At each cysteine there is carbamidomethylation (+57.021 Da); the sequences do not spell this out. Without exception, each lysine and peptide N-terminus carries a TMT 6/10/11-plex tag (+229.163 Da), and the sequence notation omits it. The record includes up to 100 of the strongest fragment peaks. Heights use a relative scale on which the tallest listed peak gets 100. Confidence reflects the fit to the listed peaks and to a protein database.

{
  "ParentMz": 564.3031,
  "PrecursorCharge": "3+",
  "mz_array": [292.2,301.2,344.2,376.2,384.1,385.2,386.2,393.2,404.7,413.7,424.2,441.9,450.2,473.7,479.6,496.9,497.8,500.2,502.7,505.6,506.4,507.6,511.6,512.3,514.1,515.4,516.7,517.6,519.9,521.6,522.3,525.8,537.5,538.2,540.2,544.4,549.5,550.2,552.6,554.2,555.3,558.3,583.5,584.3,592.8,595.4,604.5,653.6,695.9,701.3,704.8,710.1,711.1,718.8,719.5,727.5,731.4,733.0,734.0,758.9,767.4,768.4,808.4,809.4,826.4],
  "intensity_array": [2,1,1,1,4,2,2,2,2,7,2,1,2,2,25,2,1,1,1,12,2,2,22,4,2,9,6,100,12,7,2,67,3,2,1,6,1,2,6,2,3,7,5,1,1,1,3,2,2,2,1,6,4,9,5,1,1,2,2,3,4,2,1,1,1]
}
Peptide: not identified

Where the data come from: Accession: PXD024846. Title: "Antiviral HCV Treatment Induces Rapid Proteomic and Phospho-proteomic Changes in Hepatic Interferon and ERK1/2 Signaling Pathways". The sample originates from Homo sapiens. The instrument was Orbitrap Fusion. Expect fragment mass errors of up to 0.5 m/z.